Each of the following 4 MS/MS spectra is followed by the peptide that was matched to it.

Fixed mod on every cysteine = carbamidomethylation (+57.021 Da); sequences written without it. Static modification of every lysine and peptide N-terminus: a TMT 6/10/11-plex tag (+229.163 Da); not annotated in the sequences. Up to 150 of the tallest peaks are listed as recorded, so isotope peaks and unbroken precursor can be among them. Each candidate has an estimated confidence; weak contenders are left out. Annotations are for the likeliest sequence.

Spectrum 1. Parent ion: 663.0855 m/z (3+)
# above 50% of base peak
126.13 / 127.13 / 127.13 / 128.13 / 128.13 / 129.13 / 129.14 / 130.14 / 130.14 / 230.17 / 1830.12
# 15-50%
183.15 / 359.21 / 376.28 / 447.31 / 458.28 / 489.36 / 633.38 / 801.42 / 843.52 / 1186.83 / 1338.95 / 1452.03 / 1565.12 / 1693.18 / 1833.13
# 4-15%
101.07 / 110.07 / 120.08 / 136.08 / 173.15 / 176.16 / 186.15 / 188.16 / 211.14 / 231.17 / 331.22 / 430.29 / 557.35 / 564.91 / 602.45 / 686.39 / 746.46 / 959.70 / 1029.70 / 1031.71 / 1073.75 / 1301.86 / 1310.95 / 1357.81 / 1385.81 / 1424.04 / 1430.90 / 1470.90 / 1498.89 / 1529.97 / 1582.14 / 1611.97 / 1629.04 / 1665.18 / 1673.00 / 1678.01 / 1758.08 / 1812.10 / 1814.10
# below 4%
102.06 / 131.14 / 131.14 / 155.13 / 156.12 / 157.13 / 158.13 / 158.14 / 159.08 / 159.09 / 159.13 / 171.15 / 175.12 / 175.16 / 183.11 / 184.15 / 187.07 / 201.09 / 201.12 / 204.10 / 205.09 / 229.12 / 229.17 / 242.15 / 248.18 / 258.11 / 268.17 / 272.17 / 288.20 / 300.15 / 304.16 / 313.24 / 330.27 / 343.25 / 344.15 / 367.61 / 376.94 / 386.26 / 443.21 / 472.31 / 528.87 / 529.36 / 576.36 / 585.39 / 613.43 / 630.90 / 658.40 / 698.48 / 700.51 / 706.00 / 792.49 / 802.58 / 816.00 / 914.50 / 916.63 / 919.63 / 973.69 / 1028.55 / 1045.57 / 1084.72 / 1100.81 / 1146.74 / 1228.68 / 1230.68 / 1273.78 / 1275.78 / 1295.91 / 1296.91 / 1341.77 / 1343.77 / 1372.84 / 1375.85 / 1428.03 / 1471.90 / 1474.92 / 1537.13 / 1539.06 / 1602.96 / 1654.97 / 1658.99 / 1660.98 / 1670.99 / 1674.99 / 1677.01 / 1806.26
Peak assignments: imm(E) 102.06; reporter ion 126.13; reporter ion 127.13; reporter ion 127.13; reporter ion 128.13; reporter ion 128.13; reporter ion 129.13; reporter ion 129.14; reporter ion 130.14; reporter ion 130.14; reporter ion 131.14; reporter ion 131.14; tag ion 230.17; tag ion isotope 231.17; a1 331.22; int. VED 344.15; b1 359.21; y1 376.28; a2 430.29; int. VVED 443.21; b2 458.28; y2 489.36; y5-NH3++ 528.87; a3 529.36; b3 557.35; int. INK 585.39; y3 602.45; a4 658.40; b4 686.39; int. INKL 698.48; b5 801.42; b6 914.50; y4 959.70; b7 1028.55; y5 1073.75; y6 1186.83; y7 1301.86; a8 1357.81; b8 1385.81; y8 1430.90; a9 1470.90; a9 isotope 1471.90; b9 1498.89; y9 1529.97; b10 1611.97; y10 1629.04
Best match: EVVEDINKLLK
Confidence in the match: 99%
Modified residues: only the fixed ones; Elemental formula: C82[13C]12H162N17[15N]3O25; Error: +0.7 ppm; Bonds covered: 10 of 10; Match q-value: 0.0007

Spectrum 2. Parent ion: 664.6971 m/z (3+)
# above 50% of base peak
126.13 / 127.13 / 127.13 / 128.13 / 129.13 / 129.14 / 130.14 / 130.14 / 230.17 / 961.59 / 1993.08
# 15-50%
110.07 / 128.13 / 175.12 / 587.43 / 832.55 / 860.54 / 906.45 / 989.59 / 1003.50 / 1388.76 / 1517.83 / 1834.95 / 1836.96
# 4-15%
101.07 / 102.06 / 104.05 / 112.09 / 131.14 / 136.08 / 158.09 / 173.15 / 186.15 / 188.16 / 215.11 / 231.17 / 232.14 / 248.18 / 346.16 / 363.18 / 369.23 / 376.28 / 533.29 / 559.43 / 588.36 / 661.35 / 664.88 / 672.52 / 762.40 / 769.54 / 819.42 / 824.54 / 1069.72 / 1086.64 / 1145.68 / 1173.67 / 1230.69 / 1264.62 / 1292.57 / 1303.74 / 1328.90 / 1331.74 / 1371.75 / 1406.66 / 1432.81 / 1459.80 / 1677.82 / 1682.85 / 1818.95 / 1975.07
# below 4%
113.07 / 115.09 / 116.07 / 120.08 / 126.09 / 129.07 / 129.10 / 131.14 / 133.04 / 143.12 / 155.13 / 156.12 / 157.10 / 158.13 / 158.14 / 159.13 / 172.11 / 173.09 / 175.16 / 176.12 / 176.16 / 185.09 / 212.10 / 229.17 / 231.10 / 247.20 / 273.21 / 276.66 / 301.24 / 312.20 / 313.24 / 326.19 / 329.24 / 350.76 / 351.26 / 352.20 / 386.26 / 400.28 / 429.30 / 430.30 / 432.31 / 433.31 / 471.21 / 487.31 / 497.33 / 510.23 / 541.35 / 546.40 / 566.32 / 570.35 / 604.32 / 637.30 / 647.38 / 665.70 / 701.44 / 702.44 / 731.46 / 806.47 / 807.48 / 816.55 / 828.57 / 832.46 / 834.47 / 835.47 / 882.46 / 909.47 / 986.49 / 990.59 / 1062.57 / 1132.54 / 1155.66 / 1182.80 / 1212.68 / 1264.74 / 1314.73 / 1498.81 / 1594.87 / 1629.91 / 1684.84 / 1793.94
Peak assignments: imm(E) 102.06; imm(M) 104.05; imm(R-NH3) 112.09; reporter ion 126.13; reporter ion 127.13; reporter ion 127.13; reporter ion 128.13; reporter ion 128.13; reporter ion 129.13; reporter ion 129.14; reporter ion 130.14; reporter ion 130.14; reporter ion 131.14; reporter ion 131.14; imm(C(cam)) 133.04; y1-NH3 158.09; y1 175.12; y1 isotope 176.12; y2-NH3 215.11; tag ion 230.17; tag ion isotope 231.17; y2 232.14; y3-NH3 346.16; b2++ 350.76; y3 363.18; y5 533.29; a1 559.43; b1 587.43; y6 604.32; y7 661.35; a2 672.52; y8 762.40; y9 819.42; a3 832.55; b3 860.54; y10 906.45; a4 961.59; b4 989.59; b4 isotope 990.59; y11 1003.50; b5 1086.64; y12 1132.54; a6 1145.68; b6-H2O 1155.66; b6 1173.67; b7-H2O 1212.68; b7 1230.69; y13 1292.57; a8 1303.74; b8 1331.74; b9 1388.76; b10 1459.80; b11-H2O 1498.81; b12 1629.91
Best match: KLCEPSGTGAGIMGR
Confidence in the match: 99%
Modified residues: only the fixed ones; Elemental formula: C78[13C]8H148N22[15N]2O25S2; Error: -0.2 ppm; Bonds covered: 13 of 14; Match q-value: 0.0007

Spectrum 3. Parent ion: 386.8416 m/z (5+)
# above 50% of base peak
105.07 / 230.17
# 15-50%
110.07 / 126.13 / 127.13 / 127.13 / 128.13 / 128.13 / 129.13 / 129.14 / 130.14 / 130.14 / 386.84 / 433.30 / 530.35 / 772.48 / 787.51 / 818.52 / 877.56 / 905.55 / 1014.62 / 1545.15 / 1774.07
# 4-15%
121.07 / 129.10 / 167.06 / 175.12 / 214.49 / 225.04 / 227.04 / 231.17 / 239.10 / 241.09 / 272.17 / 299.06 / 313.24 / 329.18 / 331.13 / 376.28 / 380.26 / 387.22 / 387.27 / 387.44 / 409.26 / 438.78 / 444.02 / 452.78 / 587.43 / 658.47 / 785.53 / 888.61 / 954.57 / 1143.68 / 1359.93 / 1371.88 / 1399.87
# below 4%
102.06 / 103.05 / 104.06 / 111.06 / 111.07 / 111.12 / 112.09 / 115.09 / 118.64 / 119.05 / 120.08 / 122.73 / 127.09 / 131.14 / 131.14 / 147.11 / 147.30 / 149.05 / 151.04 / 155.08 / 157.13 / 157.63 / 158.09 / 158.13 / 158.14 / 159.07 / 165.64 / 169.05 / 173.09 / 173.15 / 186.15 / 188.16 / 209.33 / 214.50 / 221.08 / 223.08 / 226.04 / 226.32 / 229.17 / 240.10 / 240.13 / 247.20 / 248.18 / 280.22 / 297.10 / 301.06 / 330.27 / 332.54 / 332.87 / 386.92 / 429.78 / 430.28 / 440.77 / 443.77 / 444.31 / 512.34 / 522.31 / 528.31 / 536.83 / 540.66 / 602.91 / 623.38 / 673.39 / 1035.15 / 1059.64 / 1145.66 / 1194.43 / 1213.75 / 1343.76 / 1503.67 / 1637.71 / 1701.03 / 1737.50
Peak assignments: imm(E) 102.06; imm(R-NH3) 112.09; reporter ion 126.13; reporter ion 127.13; reporter ion 127.13; reporter ion 128.13; reporter ion 128.13; reporter ion 129.13; reporter ion 129.14; reporter ion 130.14; reporter ion 130.14; reporter ion 131.14; reporter ion 131.14; y1-NH3 158.09; y1 175.12; tag ion 230.17; tag ion isotope 231.17; y2 272.17; parent^5 386.84; b4++ 429.78; y7-NH3++ 528.31; y7++ 536.83; b1 587.43; b2 658.47; y4 785.53; b3 787.51; y6-NH3 954.57; y8 1143.68; b7 1145.66; y10 1343.76
Best match: KAEATGEKRPR
Confidence in the match: 90%
Modified residues: only the fixed ones; Elemental formula: C75[13C]12H151N22[15N]3O23; Error: -0.6 ppm; Bonds covered: 7 of 10; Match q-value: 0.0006

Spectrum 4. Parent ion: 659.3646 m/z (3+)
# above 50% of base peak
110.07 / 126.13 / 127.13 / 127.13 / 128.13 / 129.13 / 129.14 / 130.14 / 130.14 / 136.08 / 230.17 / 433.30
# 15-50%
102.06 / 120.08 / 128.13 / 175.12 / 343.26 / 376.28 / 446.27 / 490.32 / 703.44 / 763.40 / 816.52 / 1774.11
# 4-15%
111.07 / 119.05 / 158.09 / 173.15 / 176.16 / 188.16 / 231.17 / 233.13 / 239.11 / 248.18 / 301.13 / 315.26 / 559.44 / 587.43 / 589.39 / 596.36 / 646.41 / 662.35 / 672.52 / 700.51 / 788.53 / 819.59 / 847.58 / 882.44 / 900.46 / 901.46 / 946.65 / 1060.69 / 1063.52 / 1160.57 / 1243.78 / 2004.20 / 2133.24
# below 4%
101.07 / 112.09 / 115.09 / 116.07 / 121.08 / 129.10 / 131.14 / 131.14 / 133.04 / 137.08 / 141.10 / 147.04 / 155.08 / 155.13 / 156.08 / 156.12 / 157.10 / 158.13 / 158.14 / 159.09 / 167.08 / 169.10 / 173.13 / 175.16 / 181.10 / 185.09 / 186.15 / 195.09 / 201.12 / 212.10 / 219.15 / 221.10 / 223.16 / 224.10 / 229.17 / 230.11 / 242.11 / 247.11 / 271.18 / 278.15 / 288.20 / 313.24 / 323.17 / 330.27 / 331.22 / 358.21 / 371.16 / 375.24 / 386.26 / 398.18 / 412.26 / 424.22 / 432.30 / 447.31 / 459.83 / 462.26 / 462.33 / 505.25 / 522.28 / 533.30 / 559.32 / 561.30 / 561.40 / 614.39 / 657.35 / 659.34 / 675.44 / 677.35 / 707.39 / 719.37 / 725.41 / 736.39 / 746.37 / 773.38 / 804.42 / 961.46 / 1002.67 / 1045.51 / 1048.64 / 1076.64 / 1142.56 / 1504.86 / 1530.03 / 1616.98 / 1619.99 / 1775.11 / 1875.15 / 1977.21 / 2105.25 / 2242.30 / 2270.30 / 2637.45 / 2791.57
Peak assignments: imm(H) 110.07; imm(H) isotope 111.07; imm(R-NH3) 112.09; imm(F) 120.08; imm(F) isotope 121.08; reporter ion 126.13; reporter ion 127.13; reporter ion 127.13; reporter ion 128.13; reporter ion 128.13; int. VG-CO 129.10; reporter ion 129.13; reporter ion 129.14; reporter ion 130.14; reporter ion 130.14; reporter ion 131.14; reporter ion 131.14; imm(Y) 136.08; imm(Y) isotope 137.08; int. VG 157.10; y1-NH3 158.09; int. SL-CO 173.13; y1 175.12; int. SL 201.12; int. HT-H2O 221.10; tag ion 230.17; tag ion isotope 231.17; int. HT 239.11; y2-NH3 271.18; y2 288.20; int. YH 301.13; a1 315.26; b1 343.26; y3-NH3 358.21; y3 375.24; int. PYH 398.18; y4 446.27; a2 462.33; b2 490.32; y5 561.30; a3 561.40; b3 589.39; b4 646.41; y6 662.35; a5 675.44; b5 703.44; y7-NH3 746.37; y7 763.40; a6 788.53; b6 816.52; y8-H2O 882.44; y8 900.46; y8 isotope 901.46; y9-H2O 1045.51; a8 1048.64; y9 1063.52; b8 1076.64; y10-H2O 1142.56; y10 1160.57
Best match: IFVGGLPYHTTDASLR
Confidence in the match: 99%
Modified residues: only the fixed ones; Elemental formula: C88[13C]4H143N22[15N]O25; Error: -0.5 ppm; Bonds covered: 15 of 15; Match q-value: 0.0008

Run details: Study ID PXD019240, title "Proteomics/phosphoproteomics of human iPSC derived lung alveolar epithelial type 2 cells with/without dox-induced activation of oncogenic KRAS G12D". Taxonomy: Homo sapiens. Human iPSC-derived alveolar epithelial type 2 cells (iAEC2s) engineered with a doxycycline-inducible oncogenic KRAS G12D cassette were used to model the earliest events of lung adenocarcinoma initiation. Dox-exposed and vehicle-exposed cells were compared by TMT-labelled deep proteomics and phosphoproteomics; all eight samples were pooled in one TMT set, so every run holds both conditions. Cleaved with trypsin. Recorded on Q Exactive HF-X. Charge deconvolution was applied to those fragments whose charge was readable.